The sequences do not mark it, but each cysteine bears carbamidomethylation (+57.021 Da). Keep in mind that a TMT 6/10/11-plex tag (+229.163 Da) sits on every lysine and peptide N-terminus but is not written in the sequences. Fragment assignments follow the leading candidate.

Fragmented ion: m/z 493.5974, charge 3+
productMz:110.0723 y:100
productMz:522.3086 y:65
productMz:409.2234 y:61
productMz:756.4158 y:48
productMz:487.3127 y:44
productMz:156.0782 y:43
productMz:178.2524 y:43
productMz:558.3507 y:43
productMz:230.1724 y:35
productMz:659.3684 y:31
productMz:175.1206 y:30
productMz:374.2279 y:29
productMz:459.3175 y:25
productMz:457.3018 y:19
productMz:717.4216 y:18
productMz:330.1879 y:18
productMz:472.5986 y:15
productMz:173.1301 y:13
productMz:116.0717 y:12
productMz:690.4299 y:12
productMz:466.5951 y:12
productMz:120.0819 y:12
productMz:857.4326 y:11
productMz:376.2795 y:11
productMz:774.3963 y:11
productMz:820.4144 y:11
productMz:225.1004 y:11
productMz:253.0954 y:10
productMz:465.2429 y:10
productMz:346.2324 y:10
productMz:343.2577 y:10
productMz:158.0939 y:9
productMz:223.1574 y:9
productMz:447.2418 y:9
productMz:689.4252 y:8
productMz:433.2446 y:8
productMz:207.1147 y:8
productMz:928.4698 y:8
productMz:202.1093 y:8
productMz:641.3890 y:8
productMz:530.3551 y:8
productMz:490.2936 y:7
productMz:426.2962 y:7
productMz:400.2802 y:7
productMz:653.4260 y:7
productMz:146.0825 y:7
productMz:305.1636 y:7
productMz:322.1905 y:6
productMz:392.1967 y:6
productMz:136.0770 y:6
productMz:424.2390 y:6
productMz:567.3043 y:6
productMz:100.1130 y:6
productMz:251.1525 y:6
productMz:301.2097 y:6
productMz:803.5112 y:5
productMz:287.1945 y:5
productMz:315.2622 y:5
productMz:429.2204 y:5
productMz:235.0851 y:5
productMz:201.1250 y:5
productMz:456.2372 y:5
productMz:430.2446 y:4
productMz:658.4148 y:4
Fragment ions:
y1+ +R 175.1206
y2+ +F 322.1905
y3+ +S 409.2234
y4+ +I 522.3086
y5+ +H 659.3684
y5++ 330.1879
y6+ +D 774.3963
b1+ +G 287.1945
b2+ +S 374.2279
b3+ +I 487.3127
b4+ +A 558.3507
b6+ +M[Oxidation]D 820.4144
y1-NH3+ 158.0939
y2-NH3+ 305.1636
y3-NH3+ 392.1967
y7-CH4SO+ 857.4326
y8-CH4SO+ 928.4698
b5-CH4SO+ 641.3890
b6-CH4SO+ 756.4158
a2+ 346.2324
a3+ 459.3175
a4+ 530.3551
internal SI-CO 173.1301
internal SI 201.1250
internal HI-CO 223.1574
internal DH-CO 225.1004
internal HI 251.1525
internal DH 253.0954
immonium H 110.0723
immonium F 120.0819
cleaved tag 230.1724
Interpretation: GSIAM[Oxidation]DHISFR
P(correct): 99%
Formula: C61[13C]4H104N17[15N]O19S | Mass error: +10.4 ppm | Bond coverage: 10 of 10 | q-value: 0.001 | From protein: ABC transporter related (Dhaf_0113, B8FZ99) | Residues: 681-691 | Protein's organism: Desulfitobacterium hafniense | Order not shown by the fragments: none

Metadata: Species of origin: Desulfitobacterium hafniense DCB-2. The sample: strain: DCB-2; material: cells; extract: OFF-Gel peptide fraction; fraction: 10. The protease used was trypsin. Tandem mass spectra were obtained on Orbitrap Fusion Lumos by means of HCD fragmentation.